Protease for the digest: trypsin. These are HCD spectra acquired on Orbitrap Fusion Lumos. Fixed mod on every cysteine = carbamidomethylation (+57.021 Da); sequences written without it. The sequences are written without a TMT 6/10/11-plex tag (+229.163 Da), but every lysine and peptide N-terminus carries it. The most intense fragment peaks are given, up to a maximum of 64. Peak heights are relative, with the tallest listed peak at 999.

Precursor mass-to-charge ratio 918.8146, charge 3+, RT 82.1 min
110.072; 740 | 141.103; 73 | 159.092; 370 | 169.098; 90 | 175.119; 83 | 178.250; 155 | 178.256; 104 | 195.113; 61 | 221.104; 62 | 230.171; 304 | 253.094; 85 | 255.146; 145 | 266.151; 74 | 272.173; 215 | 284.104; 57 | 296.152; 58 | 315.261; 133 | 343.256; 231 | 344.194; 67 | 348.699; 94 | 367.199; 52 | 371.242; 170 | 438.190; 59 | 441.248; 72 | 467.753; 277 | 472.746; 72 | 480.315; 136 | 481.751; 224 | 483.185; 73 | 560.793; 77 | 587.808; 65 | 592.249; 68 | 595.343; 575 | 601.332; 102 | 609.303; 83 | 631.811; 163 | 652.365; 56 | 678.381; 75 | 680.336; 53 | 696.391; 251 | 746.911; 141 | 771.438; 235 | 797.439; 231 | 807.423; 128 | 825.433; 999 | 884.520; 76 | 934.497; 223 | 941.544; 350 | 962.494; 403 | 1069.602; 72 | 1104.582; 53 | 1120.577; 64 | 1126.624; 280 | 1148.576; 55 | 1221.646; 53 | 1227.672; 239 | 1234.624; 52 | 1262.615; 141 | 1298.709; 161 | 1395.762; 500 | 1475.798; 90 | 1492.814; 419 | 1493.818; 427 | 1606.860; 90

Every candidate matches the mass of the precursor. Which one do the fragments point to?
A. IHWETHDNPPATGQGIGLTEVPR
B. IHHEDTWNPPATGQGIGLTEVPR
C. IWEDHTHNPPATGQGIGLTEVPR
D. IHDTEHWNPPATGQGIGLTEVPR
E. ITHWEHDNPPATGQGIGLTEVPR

It is D, IHDTEHWNPPATGQGIGLTEVPR.

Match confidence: high, 99%
Explained peaks:
m/z 110.072: imm. H
m/z 141.103: internal-PA-CO
m/z 159.092: imm. W
m/z 169.098: internal-PA
m/z 175.119: y1
m/z 195.113: internal-PP
m/z 230.171: whole tag
m/z 253.094: internal-HD
m/z 255.146: y2-NH3
m/z 266.151: internal-PPA
m/z 272.173: y2
m/z 315.261: a1
m/z 343.256: b1
m/z 348.699: b4++
m/z 367.199: internal-PPAT
m/z 371.242: y3
m/z 438.190: internal-HWN
m/z 472.746: b6-H2O++
m/z 480.315: b2
m/z 481.751: b6++
m/z 483.185: internal-HDTE
m/z 595.343: b3
m/z 601.332: y5
m/z 631.811: b8++
m/z 678.381: b4-H2O
m/z 680.336: b9++
m/z 696.391: b4
m/z 746.911: y15++
m/z 771.438: y7
m/z 797.439: a5
m/z 807.423: b5-H2O
m/z 825.433: b5
m/z 884.520: y8
m/z 934.497: a6
m/z 941.544: y9
m/z 962.494: b6
m/z 1069.602: y10
m/z 1120.577: a7
m/z 1126.624: y11
m/z 1148.576: b7
m/z 1227.672: y12
m/z 1234.624: a8
m/z 1262.615: b8
m/z 1298.709: y13
m/z 1395.762: y14
m/z 1475.798: y15-NH3
m/z 1492.814: y15
m/z 1493.818: y15 13C
m/z 1606.860: y16